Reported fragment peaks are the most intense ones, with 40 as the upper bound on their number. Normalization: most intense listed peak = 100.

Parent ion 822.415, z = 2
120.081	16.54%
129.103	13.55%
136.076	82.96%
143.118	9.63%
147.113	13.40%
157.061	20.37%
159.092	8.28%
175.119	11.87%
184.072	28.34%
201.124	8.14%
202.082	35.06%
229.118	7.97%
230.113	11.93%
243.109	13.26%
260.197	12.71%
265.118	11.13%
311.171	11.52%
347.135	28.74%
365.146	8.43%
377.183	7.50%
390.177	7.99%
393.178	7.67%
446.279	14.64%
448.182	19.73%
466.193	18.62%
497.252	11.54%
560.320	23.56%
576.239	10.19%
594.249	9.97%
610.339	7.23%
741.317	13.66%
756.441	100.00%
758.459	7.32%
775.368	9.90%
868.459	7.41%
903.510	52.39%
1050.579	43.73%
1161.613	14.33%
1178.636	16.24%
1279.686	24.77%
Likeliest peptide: [Carbamidomethyl]-GSYTQFFPVNWLK - favoured
Neutral mass: 1642.815 Da
Explained peaks: imm. F at 120.08; y1-H2O at 129.10; imm. Y at 136.08; y1 at 147.11; imm. W at 159.09; b2-H2O at 184.07; b2 at 202.08; internal TQ at 230.11; y2 at 260.20; internal YT at 265.12; internal PVN at 311.17; b3-H2O at 347.14; b3 at 365.15; internal TQF at 377.18; internal YTQ at 393.18; y3 at 446.28; b4-H2O at 448.18; b4 at 466.19; internal PVNW at 497.25; y4 at 560.32; b5-H2O at 576.24; b5 at 594.25; internal PVNWL at 610.34; b6 at 741.32; y6 at 756.44; y7 at 903.51; y8 at 1050.58; y9-NH3 at 1161.61; y9 at 1178.64; y10 at 1279.69

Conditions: Sample conditions: organism: Synechococcus; treatment: cyanophage infection. Digestion was done with trypsin. The instrument in this experiment was Q Exactive; ions were fragmented by HCD.